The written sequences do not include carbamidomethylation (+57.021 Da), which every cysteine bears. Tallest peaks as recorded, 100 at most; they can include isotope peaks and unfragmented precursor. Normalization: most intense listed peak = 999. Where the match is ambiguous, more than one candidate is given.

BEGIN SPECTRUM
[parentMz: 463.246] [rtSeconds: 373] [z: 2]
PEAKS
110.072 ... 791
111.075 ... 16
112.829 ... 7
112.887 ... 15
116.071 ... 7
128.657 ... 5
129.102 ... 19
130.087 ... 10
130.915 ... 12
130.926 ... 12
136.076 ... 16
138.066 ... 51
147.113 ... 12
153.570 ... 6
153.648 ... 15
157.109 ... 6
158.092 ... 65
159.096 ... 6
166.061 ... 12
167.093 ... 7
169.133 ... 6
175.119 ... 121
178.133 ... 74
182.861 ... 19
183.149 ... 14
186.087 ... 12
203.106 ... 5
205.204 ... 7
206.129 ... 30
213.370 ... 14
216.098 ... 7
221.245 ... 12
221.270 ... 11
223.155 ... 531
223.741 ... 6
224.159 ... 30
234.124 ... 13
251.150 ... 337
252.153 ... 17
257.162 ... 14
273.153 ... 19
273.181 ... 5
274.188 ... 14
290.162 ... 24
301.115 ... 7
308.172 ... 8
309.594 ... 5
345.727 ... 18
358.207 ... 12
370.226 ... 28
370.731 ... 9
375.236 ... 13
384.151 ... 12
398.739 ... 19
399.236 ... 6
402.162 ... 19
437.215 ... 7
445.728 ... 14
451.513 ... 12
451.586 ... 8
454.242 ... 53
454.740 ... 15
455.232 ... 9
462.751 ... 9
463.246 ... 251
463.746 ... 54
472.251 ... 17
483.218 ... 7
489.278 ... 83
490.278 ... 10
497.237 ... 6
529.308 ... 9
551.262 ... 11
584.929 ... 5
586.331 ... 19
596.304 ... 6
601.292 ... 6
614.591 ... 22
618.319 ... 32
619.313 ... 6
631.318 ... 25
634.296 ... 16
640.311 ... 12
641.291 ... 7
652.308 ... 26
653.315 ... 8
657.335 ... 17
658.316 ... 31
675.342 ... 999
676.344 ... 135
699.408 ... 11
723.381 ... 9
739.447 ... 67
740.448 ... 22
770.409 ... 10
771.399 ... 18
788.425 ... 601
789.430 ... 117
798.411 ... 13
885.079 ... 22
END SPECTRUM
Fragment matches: 110.072: immonium H, 111.075: immonium H isotope, 157.109: y1-H2O, 158.092: y1-NH3, 159.096: y1-NH3 isotope, 175.119: y1, 216.098: int NT, 223.155: a2, 224.159: a2 isotope, 251.150: b2, 252.153: b2 isotope, 257.162: y2-NH3, 274.188: y2, 290.162: b3-H2O, 301.115: int GEN, 308.172: b3, 358.207: y3-NH3, 375.236: y3, 402.162: int GENT, 437.215: b4, 454.242: prec-H2O 2+, 454.740: prec-H2O 2+ isotope, 463.246: prec 2+, 463.746: prec 2+ isotope, 472.251: y4-NH3, 489.278: y4, 490.278: y4 isotope, 551.262: b5, 601.292: y5-NH3, 618.319: y5, 634.296: b6-H2O, 652.308: b6, 653.315: b6 isotope, 657.335: y6-H2O, 658.316: y6-NH3, 675.342: y6, 676.344: y6 isotope, 770.409: y7-H2O, 771.399: y7-NH3, 788.425: y7, 789.430: y7 isotope
Best candidate: HLGENTVR (0.99)
Modified residues: none
Theoretical neutral mass: 924.4777 Da
Explained intensity: 84%
Backbone bonds with an ion: 7 of 7
Protein match: ATP synthase subunit beta, mitochondrial (ATP2, P00830)
Position in protein: 86-93
Organism: Saccharomyces cerevisiae
Observed mass: 924.477 Da
Termini: one end was not made by the enzyme
Residues the ladder does not order: none

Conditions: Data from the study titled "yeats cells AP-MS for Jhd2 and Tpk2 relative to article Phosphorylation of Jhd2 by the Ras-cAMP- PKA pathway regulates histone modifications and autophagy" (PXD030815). Sample: Saccharomyces cerevisiae. The study asks how glucose availability, via the Ras-cAMP-PKA pathway, regulates histone H3K4 trimethylation through phosphorylation of the demethylase Jhd2 by the PKA subunit Tpk2. Affinity purification-mass spectrometry of tagged Jhd2 and Tpk2 from yeast was used to find interacting proteins and to map Jhd2 phosphorylation sites (S321, S340). The sample: material: affinity-purified protein complexes from cell lysate; medium: YPD rich medium; time: grown to OD600 1.0; extract: anti-FLAG or IgG bead affinity purification, on-bead trypsin digest. The peptides result from digestion with trypsin. Tandem mass spectra were obtained on Q Exactive HF by means of HCD fragmentation.